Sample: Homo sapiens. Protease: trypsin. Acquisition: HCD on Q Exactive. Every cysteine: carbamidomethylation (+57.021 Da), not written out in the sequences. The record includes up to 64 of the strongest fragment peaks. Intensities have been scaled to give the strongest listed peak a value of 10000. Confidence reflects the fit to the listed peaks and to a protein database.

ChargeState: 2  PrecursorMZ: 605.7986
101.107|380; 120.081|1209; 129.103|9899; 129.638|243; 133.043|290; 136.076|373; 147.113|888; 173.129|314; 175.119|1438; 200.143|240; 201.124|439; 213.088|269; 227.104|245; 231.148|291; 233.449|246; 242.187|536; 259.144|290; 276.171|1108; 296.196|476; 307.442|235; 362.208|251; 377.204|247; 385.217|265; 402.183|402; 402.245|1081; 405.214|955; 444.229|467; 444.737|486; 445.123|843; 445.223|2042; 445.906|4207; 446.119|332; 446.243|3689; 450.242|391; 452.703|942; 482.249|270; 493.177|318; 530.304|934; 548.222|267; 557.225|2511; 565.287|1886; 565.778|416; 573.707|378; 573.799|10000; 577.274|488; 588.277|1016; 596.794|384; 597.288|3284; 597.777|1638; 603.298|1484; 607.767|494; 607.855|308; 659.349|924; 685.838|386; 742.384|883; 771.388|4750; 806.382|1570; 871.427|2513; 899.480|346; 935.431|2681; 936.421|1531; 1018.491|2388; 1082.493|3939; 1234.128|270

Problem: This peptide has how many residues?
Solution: Length: 9 residues.

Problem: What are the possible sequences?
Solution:
- KFEM[Oxidation]EQNLR (prob. 0.99)

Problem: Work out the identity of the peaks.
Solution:
573.799 p-CH4SO++
1082.493 y8+
597.288 p-NH3++
935.431 y7+
871.427 y7-CH4SO+
1018.491 y8-CH4SO+
806.382 y6+
175.119 y1+
120.081 F immonium
276.171 b2+
402.245 y3+
405.214 b3+
530.304 y4+
659.349 y5+
742.384 y6-CH4SO+
596.794 p-H2O++
101.107 a1+
259.144 b2-NH3+
385.217 y3-NH3+

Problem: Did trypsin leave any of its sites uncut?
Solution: Yes: after K1 (1 in all).